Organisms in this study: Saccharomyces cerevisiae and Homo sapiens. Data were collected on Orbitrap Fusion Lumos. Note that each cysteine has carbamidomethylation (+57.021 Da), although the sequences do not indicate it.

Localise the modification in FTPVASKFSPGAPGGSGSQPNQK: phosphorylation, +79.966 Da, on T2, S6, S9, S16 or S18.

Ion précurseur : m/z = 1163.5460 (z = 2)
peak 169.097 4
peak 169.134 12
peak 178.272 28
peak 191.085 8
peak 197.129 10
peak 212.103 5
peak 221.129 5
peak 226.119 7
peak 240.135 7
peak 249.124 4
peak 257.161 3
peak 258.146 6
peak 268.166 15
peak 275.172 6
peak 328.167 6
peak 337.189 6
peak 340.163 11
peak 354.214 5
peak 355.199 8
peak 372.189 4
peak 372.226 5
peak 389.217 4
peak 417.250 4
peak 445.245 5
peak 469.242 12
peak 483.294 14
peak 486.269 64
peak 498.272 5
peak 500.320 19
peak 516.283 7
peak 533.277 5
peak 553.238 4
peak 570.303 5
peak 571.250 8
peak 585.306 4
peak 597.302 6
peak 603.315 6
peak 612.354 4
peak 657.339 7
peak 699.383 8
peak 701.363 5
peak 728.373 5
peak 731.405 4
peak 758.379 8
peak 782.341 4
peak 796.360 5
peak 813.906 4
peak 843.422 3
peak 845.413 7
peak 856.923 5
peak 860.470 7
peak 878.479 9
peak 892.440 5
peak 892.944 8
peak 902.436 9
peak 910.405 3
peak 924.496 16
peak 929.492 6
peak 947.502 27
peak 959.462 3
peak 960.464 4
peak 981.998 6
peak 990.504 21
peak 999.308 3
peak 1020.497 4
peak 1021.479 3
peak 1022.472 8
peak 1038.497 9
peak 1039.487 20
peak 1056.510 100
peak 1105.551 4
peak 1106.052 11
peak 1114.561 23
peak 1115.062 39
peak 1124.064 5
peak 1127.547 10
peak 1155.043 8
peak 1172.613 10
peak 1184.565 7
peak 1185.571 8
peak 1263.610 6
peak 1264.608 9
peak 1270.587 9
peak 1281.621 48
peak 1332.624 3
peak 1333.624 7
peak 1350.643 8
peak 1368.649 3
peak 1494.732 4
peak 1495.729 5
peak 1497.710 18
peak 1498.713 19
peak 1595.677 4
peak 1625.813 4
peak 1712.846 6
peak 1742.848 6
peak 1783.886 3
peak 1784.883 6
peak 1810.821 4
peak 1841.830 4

The location is S9: FTPVASKFS(ph)PGAPGGSGSQPNQK. Putting the modification on S9 matches b6 at 603.315, b8 at 878.479 and y16 at 1595.677; putting it on S6 does not. S9 fits b5 at 516.283, b6 at 603.315 and b8 at 878.479; the alternative, T2, fails to. y11 at 1056.510, y12 at 1127.547 and y14 at 1281.621 can be explained by S9 but not by S16.

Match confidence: 99%
Marked peaks:
mz,ion
169.097,internal-AP
169.134,internal-PV-CO
197.129,internal-PV
212.103,internal-PN
221.129,a2
226.119,internal-QP
249.124,b2
257.161,y2-H2O
258.146,y2-NH3
268.166,internal-PVA
275.172,y2
328.167,b3-H2O
340.163,internal-QPN
355.199,internal-PVAS
372.189,y3-NH3
389.217,y3
417.250,a4
445.245,b4
469.242,y4-NH3
483.294,internal-PVASK
486.269,y4
498.272,b5-H2O
516.283,b5
585.306,b6-H2O
597.302,y5-NH3
603.315,b6
701.363,y6
731.405,b7
758.379,y7
845.413,y8
856.923,y18-H3PO4^2
860.470,b8-H2O
878.479,b8
892.440,y19-H3PO4^2
892.944,y19-H3PO4^2 isotope
902.436,y9
947.502,b9-H3PO4
959.462,y10
990.504,y21-H3PO4^2
1038.497,y11-H2O
1039.487,y21^2
1056.510,y11
1114.561,parent-H3PO4^2
1115.062,parent-H3PO4^2 isotope
1127.547,y12
1155.043,parent-NH3^2
1172.613,b12-H3PO4
1184.565,y13
1185.571,y13 isotope
1263.610,y14-H2O
1270.587,b12
1281.621,y14
1497.710,y16-H3PO4
1498.713,y16-H3PO4 isotope
1595.677,y16
1625.813,y17-H3PO4
1712.846,y18-H3PO4
1742.848,b19-H3PO4
1783.886,y19-H3PO4
1784.883,y19-H3PO4 isotope
1810.821,y18